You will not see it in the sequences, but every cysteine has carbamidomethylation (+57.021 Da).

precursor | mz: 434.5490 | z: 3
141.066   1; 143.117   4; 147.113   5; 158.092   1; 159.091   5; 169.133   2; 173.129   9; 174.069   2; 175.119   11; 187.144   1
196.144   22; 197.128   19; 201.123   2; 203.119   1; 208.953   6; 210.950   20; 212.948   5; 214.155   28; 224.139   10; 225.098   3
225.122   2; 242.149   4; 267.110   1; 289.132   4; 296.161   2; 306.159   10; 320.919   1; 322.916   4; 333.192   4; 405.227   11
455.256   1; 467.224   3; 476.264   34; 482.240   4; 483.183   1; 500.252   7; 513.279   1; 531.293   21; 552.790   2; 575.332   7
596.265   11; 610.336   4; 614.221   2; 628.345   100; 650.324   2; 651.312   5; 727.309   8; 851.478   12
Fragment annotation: 175.119 -> y1, 306.159 -> y2, 405.227 -> y3, 203.119 -> y3++, 476.264 -> y4, 575.332 -> y5, 201.123 -> b2, 467.224 -> b4, 596.265 -> b5, 727.309 -> b6, 158.092 -> y1-NH3, 289.132 -> y2-NH3, 173.129 -> a2, 483.183 -> SHEE internal
Sequence: LSHEEMVAVMR - 99%
Modifications: none
Chemical formula: C54H92N16O17S2
Explained intensity: 26%
Bond coverage: 8 of 10
Protein match: Calcium uptake protein 1 homolog, mitochondrial (micu-1, Q95PZ2)
Protein positions: 486-496
Taxon: Caenorhabditis elegans
Precursor neutral mass: 1300.625 Da

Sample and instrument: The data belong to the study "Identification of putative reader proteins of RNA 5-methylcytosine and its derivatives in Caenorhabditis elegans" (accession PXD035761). The sample derives from Caenorhabditis elegans. Sample details: material: whole worm lysate, RNA bait pulldown; time: gravid adult; medium: NGM plates with E. coli HB101. Digestion enzyme: trypsin. Data acquired on Q Exactive. The software merged each recognised isotope cluster into one peak at charge 1.